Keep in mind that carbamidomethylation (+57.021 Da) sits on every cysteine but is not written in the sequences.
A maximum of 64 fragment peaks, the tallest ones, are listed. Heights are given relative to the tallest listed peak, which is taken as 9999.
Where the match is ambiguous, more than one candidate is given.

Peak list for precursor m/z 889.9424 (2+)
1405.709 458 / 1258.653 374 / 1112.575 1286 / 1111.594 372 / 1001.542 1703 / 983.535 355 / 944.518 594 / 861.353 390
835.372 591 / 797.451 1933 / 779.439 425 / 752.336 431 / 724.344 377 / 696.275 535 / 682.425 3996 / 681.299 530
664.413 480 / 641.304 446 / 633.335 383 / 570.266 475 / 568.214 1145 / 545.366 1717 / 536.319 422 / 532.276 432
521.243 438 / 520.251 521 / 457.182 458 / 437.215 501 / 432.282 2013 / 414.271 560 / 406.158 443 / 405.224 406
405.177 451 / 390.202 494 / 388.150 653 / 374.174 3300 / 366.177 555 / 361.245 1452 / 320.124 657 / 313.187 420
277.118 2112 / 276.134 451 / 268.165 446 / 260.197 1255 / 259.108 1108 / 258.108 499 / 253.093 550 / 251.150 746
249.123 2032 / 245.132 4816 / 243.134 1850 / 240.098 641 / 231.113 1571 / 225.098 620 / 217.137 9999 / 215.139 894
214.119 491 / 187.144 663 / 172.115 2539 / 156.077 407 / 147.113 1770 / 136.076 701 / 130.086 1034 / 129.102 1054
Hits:
1) MLEFEQGFN(+0.98)HLATLK (firm)
PTMs: deamidation on N9
Calculated monoisotopic mass: 1777.8709 Da
Backbone bonds with an ion: 12 of 14
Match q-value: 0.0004
Observed mass: 1777.870 Da
Stretches of unproven order: M1-L2, E5-Q6
Fragment assignments: a2 at 217.137 | b2 at 245.132 | y6 at 682.425 | b3 at 374.174 | int(EF) at 277.118 | int(EF-CO) at 249.123 | y4 at 432.282 | y7 at 797.451 | int(LE) at 243.134 | y1 at 147.113 | y5 at 545.366 | y9 at 1001.542 | y3 at 361.245 | y10-NH3 at 1112.575 | y2 at 260.197 | int(EF-H2O) at 259.108 | y1-H2O at 129.102 | y1-NH3 at 130.086 | int(TL) at 215.139 | int(HL) at 251.150 | int(TL-CO) at 187.144 | int(GFN(+0.98)) at 320.124 | int(EFE-H2O) at 388.150 | int(EQ-H2O) at 240.098 | int(N(+0.98)H-CO) at 225.098 | y8 at 944.518 | b7 at 835.372 | y4-H2O at 414.271 | int(N(+0.98)HL) at 366.177 | int(N(+0.98)H) at 253.093 | int(N(+0.98)HLA) at 437.215 | int(EQ) at 258.108 | int(LEF) at 390.202 | y6-H2O at 664.413 | int(GFN(+0.98)H) at 457.182 | y12 at 1405.709 | int(FEQ) at 405.177 | int(EFE) at 406.158 | b4 at 521.243 | y7-H2O at 779.439 | y11 at 1258.653 | y10-H2O at 1111.594 | y9-H2O at 983.535

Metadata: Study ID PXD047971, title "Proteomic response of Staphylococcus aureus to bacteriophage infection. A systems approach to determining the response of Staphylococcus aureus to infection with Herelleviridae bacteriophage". Source species: Staphylococcus aureus. Sample details: strain: SA191REV (sequence type 239); material: cells; medium: LB. The protease here was trypsin. Which instrument? Q Exactive HF.